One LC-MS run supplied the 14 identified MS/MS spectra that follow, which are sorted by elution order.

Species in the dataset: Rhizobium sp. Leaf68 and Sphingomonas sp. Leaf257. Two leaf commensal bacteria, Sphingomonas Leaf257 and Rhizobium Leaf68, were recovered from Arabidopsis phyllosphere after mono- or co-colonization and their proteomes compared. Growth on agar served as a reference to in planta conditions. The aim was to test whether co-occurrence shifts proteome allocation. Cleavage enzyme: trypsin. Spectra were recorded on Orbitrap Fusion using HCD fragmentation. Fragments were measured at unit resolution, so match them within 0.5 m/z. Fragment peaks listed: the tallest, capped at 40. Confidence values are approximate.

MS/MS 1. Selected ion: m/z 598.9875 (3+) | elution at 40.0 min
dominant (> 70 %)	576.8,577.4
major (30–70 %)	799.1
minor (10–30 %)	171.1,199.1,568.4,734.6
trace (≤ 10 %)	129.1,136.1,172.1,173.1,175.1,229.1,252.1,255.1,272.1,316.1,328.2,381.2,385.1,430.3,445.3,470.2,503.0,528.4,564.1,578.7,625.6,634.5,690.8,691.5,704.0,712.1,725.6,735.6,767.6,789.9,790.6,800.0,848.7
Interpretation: VVESLDPGRQGNLSAPR
Certainty: almost certain, 99%
Also possible: none close
Backbone bonds with an ion: 7 of 16
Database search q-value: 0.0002
Stretches of unproven order: P7-L13, S14-R17
Ions assigned:
* 171.1 = a2
* 199.1 = b2
* 255.1 = y2-NH3
* 328.2 = b3
* 385.1 = y11³⁺
* 430.3 = y4
* 576.8 = y11²⁺
* 634.5 = y12²⁺
* 690.8 = y13²⁺
* 734.6 = y14²⁺
* 789.9 = y15-H2O²⁺
* 799.1 = y15²⁺
* 848.7 = y16²⁺

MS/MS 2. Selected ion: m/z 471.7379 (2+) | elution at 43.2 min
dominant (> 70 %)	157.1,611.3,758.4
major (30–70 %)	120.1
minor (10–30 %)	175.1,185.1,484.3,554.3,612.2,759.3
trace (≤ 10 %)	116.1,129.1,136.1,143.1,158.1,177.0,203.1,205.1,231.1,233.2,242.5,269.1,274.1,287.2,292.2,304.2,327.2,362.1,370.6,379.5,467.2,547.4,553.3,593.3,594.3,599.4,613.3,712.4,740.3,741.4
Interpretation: AIFGSYER
Certainty: almost certain, 99%
Also possible: none close
Backbone bonds with an ion: 5 of 7
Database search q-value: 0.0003
Stretches of unproven order: A1-I2, Y6-E7
Ions assigned:
* 120.1 = immonium F
* 136.1 = immonium Y
* 157.1 = a2
* 175.1 = y1
* 185.1 = b2
* 287.2 = y2-NH3
* 467.2 = y3
* 554.3 = y4
* 593.3 = y5-H2O
* 611.3 = y5
* 612.2 = y5 13C
* 758.4 = y6
* 759.3 = y6 13C

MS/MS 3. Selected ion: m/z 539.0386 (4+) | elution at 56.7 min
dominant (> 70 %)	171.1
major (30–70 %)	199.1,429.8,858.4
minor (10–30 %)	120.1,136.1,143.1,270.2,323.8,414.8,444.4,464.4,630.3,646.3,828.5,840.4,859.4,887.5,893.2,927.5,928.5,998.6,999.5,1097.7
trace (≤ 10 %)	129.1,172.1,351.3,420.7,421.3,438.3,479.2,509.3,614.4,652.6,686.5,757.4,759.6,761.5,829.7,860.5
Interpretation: VVAVTVDRDVAAVPDHASFGK
Certainty: almost certain, 99%
Also possible: none close
Backbone bonds with an ion: 8 of 20
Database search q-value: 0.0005
Stretches of unproven order: V4-A12, S18-K21
Ions assigned:
* 120.1 = immonium F
* 129.1 = y1-H2O
* 171.1 = a2
* 199.1 = b2
* 270.2 = b3
* 323.8 = y6²⁺
* 351.3 = y3 or b4-H2O
* 429.8 = y8²⁺
* 438.3 = y4
* 479.2 = y9²⁺
* 509.3 = y5
* 646.3 = y6
* 652.6 = y19³⁺
* 761.5 = y7
* 840.4 = b8 or y8-H2O
* 858.4 = y8
* 859.4 = y8 13C
* 893.2 = y17²⁺ or b18-H2O²⁺
* 927.5 = a9

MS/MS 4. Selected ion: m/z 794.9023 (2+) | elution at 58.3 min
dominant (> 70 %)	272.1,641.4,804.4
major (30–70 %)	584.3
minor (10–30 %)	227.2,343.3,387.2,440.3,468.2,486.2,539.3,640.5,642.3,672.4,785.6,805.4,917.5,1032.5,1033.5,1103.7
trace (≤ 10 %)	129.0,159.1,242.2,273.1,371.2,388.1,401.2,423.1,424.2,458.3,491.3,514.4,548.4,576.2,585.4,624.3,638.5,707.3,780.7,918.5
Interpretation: TGLVDADIYGPSQPR
Certainty: almost certain, 99%
Also possible: none close
Backbone bonds with an ion: 8 of 14
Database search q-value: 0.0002
Stretches of unproven order: T1-G2, L3-V4, P11-R15
Ions assigned:
* 159.1 = b2
* 272.1 = y2 or b3
* 343.3 = a4
* 371.2 = b4
* 458.3 = a5
* 468.2 = b5-H2O
* 486.2 = b5
* 539.3 = b6-H2O
* 584.3 = y5
* 585.4 = y5 13C
* 624.3 = y6-NH3
* 641.4 = y6
* 642.3 = y6 13C
* 672.4 = b7
* 804.4 = y7
* 805.4 = y7 13C
* 917.5 = y8
* 918.5 = y8 13C
* 1032.5 = y9
* 1033.5 = y9 13C
* 1103.7 = y10

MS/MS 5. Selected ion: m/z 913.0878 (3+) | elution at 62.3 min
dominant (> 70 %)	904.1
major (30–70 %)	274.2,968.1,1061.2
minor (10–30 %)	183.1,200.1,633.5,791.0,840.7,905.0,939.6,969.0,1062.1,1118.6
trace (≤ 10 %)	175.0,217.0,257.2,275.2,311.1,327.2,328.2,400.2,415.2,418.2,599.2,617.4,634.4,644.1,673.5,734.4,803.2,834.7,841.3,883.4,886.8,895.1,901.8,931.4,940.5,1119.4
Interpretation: AQQSSDWGAPELSDAQREYAASDVR
Certainty: almost certain, 99%
Also possible: none close
Backbone bonds with an ion: 13 of 24
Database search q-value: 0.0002
Protein match: Ribonuclease D (N4G62_16630, A0ABU5LUQ8)
Stretches of unproven order: A1-Q2, P10-E11, S13-D14, A15-D23
Ions assigned:
* 175.0 = y1
* 183.1 = b2-NH3
* 200.1 = b2
* 257.2 = y2-NH3
* 274.2 = y2
* 311.1 = b3-NH3
* 328.2 = b3
* 415.2 = b4
* 599.2 = b6-H2O
* 617.4 = b6
* 633.5 = y11²⁺
* 734.4 = y13²⁺
* 791.0 = y14²⁺
* 803.2 = b7
* 895.1 = y16-H2O²⁺
* 904.1 = y16²⁺
* 931.4 = b9
* 939.6 = y17²⁺
* 968.1 = y18²⁺
* 1061.2 = y19²⁺
* 1118.6 = y20²⁺

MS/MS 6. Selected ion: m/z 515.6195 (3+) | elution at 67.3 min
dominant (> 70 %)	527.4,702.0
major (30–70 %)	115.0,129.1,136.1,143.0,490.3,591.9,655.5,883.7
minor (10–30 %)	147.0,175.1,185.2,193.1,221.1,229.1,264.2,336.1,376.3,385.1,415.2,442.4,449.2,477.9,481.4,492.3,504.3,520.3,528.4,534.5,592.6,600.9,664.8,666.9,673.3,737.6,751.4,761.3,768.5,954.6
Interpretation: AAGYDLADLKPALAR
Certainty: almost certain, 99%
Also possible: none close
Backbone bonds with an ion: 11 of 14
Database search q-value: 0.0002
Protein match: TIGR01244 family phosphatase (HKX05_19350, A0A7Y7QZ69)
Stretches of unproven order: P11-A14
Ions assigned:
* 115.0 = a2
* 136.1 = immonium Y
* 143.0 = b2
* 175.1 = y1
* 229.1 = y2-NH3
* 264.2 = y5²⁺
* 385.1 = y7²⁺
* 442.4 = y8²⁺
* 477.9 = y9²⁺
* 492.3 = y14³⁺
* 527.4 = y5
* 528.4 = y5 13C
* 534.5 = y10²⁺
* 591.9 = y11²⁺
* 655.5 = y6
* 673.3 = y12²⁺
* 702.0 = y13²⁺
* 737.6 = y14²⁺
* 768.5 = y7
* 883.7 = y8
* 954.6 = y9

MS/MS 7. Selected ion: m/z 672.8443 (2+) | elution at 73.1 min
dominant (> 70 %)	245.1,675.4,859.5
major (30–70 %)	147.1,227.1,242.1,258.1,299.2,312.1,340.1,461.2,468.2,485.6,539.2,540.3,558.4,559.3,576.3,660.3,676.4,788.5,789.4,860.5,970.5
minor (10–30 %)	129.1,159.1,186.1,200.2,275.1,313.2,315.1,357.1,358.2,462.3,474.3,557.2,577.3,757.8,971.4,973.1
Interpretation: EDIQAIVDWQK
Certainty: almost certain, 99%
Also possible: none close
Backbone bonds with an ion: 9 of 10
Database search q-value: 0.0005
Stretches of unproven order: E1-D2
Ions assigned:
* 129.1 = y1-H2O
* 147.1 = y1
* 159.1 = immonium W
* 227.1 = b2-H2O
* 245.1 = b2
* 275.1 = y2
* 340.1 = b3-H2O
* 358.2 = b3
* 461.2 = y3
* 462.3 = y3 13C
* 468.2 = b4-H2O
* 539.2 = b5-H2O
* 557.2 = b5
* 576.3 = y4
* 577.3 = y4 13C
* 675.4 = y5
* 676.4 = y5 13C
* 788.5 = y6
* 859.5 = y7

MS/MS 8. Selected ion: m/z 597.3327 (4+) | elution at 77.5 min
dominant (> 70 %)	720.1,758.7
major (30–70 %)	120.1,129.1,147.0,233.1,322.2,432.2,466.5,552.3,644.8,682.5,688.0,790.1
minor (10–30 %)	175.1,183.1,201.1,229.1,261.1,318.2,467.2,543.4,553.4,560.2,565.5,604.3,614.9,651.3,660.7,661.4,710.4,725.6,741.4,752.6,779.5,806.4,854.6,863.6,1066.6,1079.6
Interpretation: IDLIGRDAIVLKDGQQVTEFR
Certainty: almost certain, 99%
Also possible: none close
Backbone bonds with an ion: 14 of 20
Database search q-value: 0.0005
Stretches of unproven order: G5-A8, D13-Q15, T18-E19
Ions assigned:
* 120.1 = immonium F
* 175.1 = y1
* 201.1 = a2
* 229.1 = b2
* 322.2 = y2
* 552.3 = y4
* 553.4 = y4 13C
* 604.3 = y10²⁺
* 644.8 = y17³⁺
* 651.3 = y5
* 682.5 = y18³⁺
* 710.4 = y12²⁺
* 720.1 = y19³⁺
* 758.7 = y20³⁺
* 779.5 = y6
* 854.6 = b8
* 1066.6 = b10
* 1079.6 = y9

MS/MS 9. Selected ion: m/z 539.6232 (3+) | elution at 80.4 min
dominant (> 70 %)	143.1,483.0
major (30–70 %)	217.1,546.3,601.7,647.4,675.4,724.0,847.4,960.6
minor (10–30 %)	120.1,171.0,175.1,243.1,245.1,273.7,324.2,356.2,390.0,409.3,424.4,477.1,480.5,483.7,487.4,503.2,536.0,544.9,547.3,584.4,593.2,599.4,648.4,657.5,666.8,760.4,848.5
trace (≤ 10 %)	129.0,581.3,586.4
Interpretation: GLPFNQLSLTHSFR
Certainty: almost certain, 99%
Also possible: none close
Backbone bonds with an ion: 11 of 13
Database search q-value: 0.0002
Stretches of unproven order: G1-L2, S12-F13
Ions assigned:
* 120.1 = immonium F
* 143.1 = a2
* 171.0 = b2
* 175.1 = y1
* 273.7 = y4²⁺
* 324.2 = y5²⁺
* 409.3 = y3
* 424.4 = y7²⁺
* 483.0 = y12³⁺
* 544.9 = y9²⁺
* 546.3 = y4
* 547.3 = y4 13C
* 601.7 = y10²⁺
* 647.4 = y5
* 657.5 = b6
* 675.4 = y11²⁺
* 724.0 = y12²⁺
* 760.4 = y6
* 847.4 = y7
* 848.5 = y7 13C
* 960.6 = y8

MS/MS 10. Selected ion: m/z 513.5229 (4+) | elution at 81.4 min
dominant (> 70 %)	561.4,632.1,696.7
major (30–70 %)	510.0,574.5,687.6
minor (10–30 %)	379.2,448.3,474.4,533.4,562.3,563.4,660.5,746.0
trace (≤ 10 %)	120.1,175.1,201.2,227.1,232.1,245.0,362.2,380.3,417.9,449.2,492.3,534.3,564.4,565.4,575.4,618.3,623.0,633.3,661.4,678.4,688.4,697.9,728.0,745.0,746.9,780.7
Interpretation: RYAGLVEDEALRDAIFGR
Certainty: almost certain, 99%
Also possible: none close
Backbone bonds with an ion: 13 of 17
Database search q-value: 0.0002
Protein match: Phosphoenolpyruvate carboxylase (ppc, A0ABU5LMV0)
Stretches of unproven order: R1-G4, A10-L11
Ions assigned:
* 120.1 = immonium F
* 175.1 = y1
* 232.1 = y2
* 362.2 = y3-NH3
* 379.2 = y3
* 380.3 = y3 13C
* 417.9 = y7²⁺
* 448.3 = b4
* 449.2 = b4 13C
* 474.4 = y8²⁺ or y4-H2O
* 492.3 = y4
* 510.0 = y9²⁺
* 533.4 = a5
* 561.4 = b5
* 562.3 = b5 13C
* 563.4 = y5
* 564.4 = y5 13C
* 565.4 = y10-H2O²⁺
* 574.5 = y10²⁺
* 632.1 = y11²⁺
* 660.5 = b6
* 678.4 = y6
* 687.6 = b12²⁺
* 696.7 = y12²⁺
* 745.0 = b13²⁺
* 746.0 = y13²⁺

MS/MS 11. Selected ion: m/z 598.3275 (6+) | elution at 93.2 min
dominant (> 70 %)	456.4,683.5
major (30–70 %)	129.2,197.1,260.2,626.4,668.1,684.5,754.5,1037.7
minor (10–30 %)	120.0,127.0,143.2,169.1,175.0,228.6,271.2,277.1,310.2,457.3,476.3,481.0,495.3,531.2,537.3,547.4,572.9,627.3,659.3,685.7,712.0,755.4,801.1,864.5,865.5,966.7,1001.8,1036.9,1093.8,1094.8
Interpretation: AMLAHHGLELAQKAEESNAALKFEAAVAGGIPVIK
Certainty: highly likely, 90%
Also possible: none close
Backbone bonds with an ion: 13 of 34
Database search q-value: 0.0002
Protein match: Homoserine dehydrogenase (N4G62_08580, A0ABU5LQ63)
Stretches of unproven order: A1-E9, Q12-E15, E16-A19, K22-E24, A25-V27, G30-I31, P32-V33, I34-K35
Ions assigned:
* 120.0 = immonium F
* 175.0 = a2
* 260.2 = y2
* 456.4 = y4
* 457.3 = y4 13C
* 481.0 = b9²⁺
* 537.3 = b10²⁺
* 572.9 = b11²⁺
* 626.4 = y6
* 627.3 = y6 13C
* 668.1 = b19³⁺
* 683.5 = y7
* 684.5 = y7 13C
* 754.5 = y8
* 755.4 = y8 13C
* 801.1 = b15²⁺
* 864.5 = b24³⁺
* 1001.8 = b19²⁺
* 1036.9 = b20²⁺
* 1093.8 = b21²⁺

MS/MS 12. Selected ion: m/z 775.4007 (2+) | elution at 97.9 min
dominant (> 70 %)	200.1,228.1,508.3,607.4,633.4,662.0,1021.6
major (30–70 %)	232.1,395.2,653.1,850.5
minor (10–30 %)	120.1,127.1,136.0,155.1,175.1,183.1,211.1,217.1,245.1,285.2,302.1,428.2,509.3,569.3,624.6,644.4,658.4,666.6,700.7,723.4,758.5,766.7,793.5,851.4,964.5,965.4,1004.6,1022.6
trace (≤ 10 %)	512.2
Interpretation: NLGPFGNGWVLYGR
Certainty: almost certain, 99%
Also possible: none close
Backbone bonds with an ion: 11 of 13
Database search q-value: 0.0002
Protein match: VOC family protein (HKX05_05165, A0A7Y7QYK0)
Stretches of unproven order: N1-L2, P4-F5
Ions assigned:
* 120.1 = immonium F
* 136.0 = immonium Y
* 175.1 = y1
* 200.1 = a2
* 211.1 = b2-NH3
* 228.1 = b2
* 232.1 = y2
* 285.2 = b3
* 395.2 = y3
* 508.3 = y4
* 509.3 = y4 13C
* 512.2 = b5-NH3
* 569.3 = b6-NH3
* 607.4 = y5
* 633.4 = y11²⁺
* 662.0 = y12²⁺
* 766.7 = precursor-H2O²⁺
* 793.5 = y6
* 850.5 = y7
* 851.4 = y7 13C
* 964.5 = y8
* 965.4 = y8 13C
* 1004.6 = y9-NH3
* 1021.6 = y9
* 1022.6 = y9 13C

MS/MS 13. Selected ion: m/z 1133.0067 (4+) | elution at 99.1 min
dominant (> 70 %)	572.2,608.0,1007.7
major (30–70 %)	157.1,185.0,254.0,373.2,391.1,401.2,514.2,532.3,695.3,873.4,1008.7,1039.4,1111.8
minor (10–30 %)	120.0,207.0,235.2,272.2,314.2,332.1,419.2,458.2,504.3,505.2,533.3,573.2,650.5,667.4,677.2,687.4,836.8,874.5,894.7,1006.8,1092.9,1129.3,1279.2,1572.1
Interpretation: SPSFLYGQDTPGHGINDIEWWDERGEQLSPEDWDNPEGR
Certainty: highly likely, 90%
Also possible: none close
Backbone bonds with an ion: 13 of 38
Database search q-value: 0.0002
Protein match: Glycogen debranching protein GlgX (glgX, A0ABU5LKU3)
Stretches of unproven order: S1-P2, G7-H13, G14-D22, E23-Q27, L28-S29, P30-D32, P36-R39
Ions assigned:
* 120.0 = immonium F
* 157.1 = a2
* 185.0 = b2
* 254.0 = b3-H2O
* 272.2 = b3
* 401.2 = b4-H2O
* 419.2 = b4
* 458.2 = y4
* 504.3 = a5
* 514.2 = b5-H2O
* 532.3 = b5
* 533.3 = b5 13C
* 572.2 = y5
* 573.2 = y5 13C
* 608.0 = y10²⁺
* 667.4 = a6
* 677.2 = b6-H2O
* 687.4 = y6
* 695.3 = b6
* 836.8 = b16²⁺ or y14²⁺
* 873.4 = y7
* 874.5 = y7 13C
* 1007.7 = y17²⁺
* 1039.4 = b27³⁺
* 1279.2 = y33³⁺
* 1572.1 = y26²⁺

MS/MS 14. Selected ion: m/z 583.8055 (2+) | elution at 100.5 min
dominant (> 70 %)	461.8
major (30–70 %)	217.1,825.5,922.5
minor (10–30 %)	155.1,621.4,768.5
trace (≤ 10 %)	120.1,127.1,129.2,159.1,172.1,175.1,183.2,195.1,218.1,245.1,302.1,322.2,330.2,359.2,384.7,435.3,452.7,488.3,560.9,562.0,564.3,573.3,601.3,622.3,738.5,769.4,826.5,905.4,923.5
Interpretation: MIPGFGELFR
Certainty: almost certain, 99%
Also possible: none close
Backbone bonds with an ion: 8 of 9
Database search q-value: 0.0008
Stretches of unproven order: M1-I2
Ions assigned:
* 120.1 = immonium F
* 175.1 = y1
* 217.1 = a2
* 245.1 = b2
* 322.2 = y2
* 435.3 = y3
* 452.7 = y8-H2O²⁺
* 461.8 = y8²⁺
* 564.3 = y4
* 621.4 = y5
* 622.3 = y5 13C
* 768.5 = y6
* 769.4 = y6 13C
* 825.5 = y7
* 826.5 = y7 13C
* 922.5 = y8
* 923.5 = y8 13C